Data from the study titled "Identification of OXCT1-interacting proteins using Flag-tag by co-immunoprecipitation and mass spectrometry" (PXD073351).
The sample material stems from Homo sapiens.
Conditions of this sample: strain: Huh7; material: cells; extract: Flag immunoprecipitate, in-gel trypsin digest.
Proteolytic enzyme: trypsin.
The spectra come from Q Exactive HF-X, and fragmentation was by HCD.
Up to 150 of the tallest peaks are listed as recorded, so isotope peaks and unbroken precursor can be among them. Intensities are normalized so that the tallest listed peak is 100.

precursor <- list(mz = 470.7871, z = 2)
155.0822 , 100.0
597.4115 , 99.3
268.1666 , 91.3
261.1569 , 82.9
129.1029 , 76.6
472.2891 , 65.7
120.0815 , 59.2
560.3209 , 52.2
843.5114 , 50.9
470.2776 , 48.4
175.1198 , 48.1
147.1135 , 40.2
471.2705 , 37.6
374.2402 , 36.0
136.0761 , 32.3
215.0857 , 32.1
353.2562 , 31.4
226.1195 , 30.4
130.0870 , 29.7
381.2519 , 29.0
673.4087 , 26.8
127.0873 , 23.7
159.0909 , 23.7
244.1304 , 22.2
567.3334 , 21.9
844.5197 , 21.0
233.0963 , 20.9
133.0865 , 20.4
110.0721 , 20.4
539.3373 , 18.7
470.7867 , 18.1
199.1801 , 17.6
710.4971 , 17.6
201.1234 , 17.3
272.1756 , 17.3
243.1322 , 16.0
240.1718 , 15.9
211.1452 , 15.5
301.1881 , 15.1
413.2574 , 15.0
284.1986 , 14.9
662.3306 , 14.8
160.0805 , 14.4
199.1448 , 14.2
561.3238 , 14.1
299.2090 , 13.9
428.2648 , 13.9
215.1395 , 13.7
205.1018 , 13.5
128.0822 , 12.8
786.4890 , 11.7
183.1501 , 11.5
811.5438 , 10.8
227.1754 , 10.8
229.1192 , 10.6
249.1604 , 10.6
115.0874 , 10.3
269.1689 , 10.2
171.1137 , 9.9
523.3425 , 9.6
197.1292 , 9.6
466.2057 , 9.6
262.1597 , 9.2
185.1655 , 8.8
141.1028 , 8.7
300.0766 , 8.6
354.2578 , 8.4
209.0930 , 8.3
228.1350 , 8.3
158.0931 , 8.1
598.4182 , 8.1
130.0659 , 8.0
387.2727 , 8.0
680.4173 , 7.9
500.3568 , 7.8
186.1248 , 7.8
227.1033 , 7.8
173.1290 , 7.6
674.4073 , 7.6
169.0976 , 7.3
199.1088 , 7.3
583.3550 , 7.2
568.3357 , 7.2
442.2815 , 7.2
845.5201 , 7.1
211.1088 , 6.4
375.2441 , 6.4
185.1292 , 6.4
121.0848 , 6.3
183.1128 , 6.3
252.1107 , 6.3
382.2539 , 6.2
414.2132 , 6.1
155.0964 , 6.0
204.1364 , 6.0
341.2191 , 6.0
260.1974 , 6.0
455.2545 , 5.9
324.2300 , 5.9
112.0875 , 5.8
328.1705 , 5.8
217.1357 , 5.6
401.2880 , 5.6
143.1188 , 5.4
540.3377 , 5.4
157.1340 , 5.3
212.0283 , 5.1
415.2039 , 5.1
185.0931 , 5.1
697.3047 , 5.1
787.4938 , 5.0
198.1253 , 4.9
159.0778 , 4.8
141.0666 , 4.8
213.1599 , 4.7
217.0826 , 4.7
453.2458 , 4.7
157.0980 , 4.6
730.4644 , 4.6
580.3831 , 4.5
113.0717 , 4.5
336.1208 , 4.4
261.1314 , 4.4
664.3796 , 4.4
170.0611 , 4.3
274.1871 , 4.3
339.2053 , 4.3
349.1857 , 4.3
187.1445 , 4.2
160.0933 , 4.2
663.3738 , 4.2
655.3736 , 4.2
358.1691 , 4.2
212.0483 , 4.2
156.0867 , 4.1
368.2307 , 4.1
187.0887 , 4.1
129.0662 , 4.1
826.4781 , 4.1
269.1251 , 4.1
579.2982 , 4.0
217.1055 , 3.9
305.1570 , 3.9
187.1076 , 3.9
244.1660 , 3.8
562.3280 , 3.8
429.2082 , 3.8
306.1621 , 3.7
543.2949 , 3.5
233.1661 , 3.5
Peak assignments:
147.11: y1 +K
261.16: y2 +N
374.24: y3 +I
560.32: y4 +W
673.41: y5 +I
786.49: y6 +L
843.51: y7 +G
155.08: b2 +PG
268.17: b3 +L
381.25: b4 +I
567.33: b5 +W
680.42: b6 +I
129.10: y1-H2O
130.09: y1-NH3
244.13: y2-NH3
543.29: y4-NH3
826.48: y7-NH3
127.09: a2
240.17: a3
353.26: a4
539.34: a5
470.79: p²⁺
284.20: internal GLI
413.26: internal LIW
414.21: internal WIN
470.28: internal GLIW
159.09: imm(W)
156.09: b2+i
160.09: imm(W)+i
262.16: y2+i
269.17: b3+i
354.26: a4+i
375.24: y3+i
382.25: b4+i
540.34: a5+i
561.32: y4+i
562.33: y4+2i
568.34: b5+i
674.41: y5+i
787.49: y6+i
844.52: y7+i
845.52: y7+2i
Ranked matches:
1. PGLIWINK (prob. 0.99)
Mods: none
Molecular formula: C46H73N11O10
Calculated mass: 939.5542 Da
Precursor error: +5.8 ppm
Matched intensity: 46%
From protein: Interferon regulatory factor 1 (IRF1, P10914)
Location: 22-29
Species: Homo sapiens
Observed mass: 939.560 Da
Cleavage: one end was not made by the enzyme
Residues the ladder does not order: none